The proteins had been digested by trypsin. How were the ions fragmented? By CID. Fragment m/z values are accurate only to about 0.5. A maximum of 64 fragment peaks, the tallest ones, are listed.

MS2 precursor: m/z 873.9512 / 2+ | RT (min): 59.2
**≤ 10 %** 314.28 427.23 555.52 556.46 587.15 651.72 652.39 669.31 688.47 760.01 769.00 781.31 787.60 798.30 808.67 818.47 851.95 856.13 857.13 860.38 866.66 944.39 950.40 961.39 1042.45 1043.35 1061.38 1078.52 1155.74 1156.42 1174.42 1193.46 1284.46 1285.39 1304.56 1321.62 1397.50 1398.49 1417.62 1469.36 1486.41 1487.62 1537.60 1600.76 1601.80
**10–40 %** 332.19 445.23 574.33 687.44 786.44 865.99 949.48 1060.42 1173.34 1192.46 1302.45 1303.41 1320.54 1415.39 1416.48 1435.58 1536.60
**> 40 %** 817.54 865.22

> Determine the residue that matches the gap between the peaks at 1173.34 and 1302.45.
Gap: 129.11 | Match: glutamate (E) | Residue mass: 129.04

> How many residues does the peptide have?
Peptide length = 15 residues.

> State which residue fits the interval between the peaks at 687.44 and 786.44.
Measured gap 99.00 versus residue mass 99.07: a match to valine (V).

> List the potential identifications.
LPTDQNEYVLEIANK (firm, 99%)

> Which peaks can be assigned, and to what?
y3+ +ANK 332.19 | y4+ +I 445.23 | y5+ +E 574.33 | y6+ +L 687.44 | y7+ +V 786.44 | y8+ +Y 949.48 | y9+ +E 1078.52 | y10+ +N 1192.46 | y11+ +Q 1320.54 | y12+ +D 1435.58 | y13+ +T 1536.60 | y13++ 769.00 | y14++ +P 817.54 | b7+ 798.30 | b8+ +Y 961.39 | b9+ +V 1060.42 | b10+ +L 1173.34 | b11+ +E 1302.45 | b14+ +IAN 1600.76 | b7-NH3+ 781.31 | b8-NH3+ 944.39 | b9-H2O+ 1042.45 | b9-NH3+ 1043.35 | b10-NH3+ 1156.42 | b11-H2O+ 1284.46 | b12-H2O+ 1397.50 | p-H2O++ 865.22 | y6+ iso1 688.47 | y7+ iso1 787.60 | y8+ iso1 950.40 | b9+ iso1 1061.38 | y10+ iso1 1193.46 | b11+ iso1 1303.41 | y11+ iso1 1321.62 | y13+ iso1 1537.60 | b14+ iso1 1601.80

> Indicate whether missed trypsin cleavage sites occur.
The peptide contains none.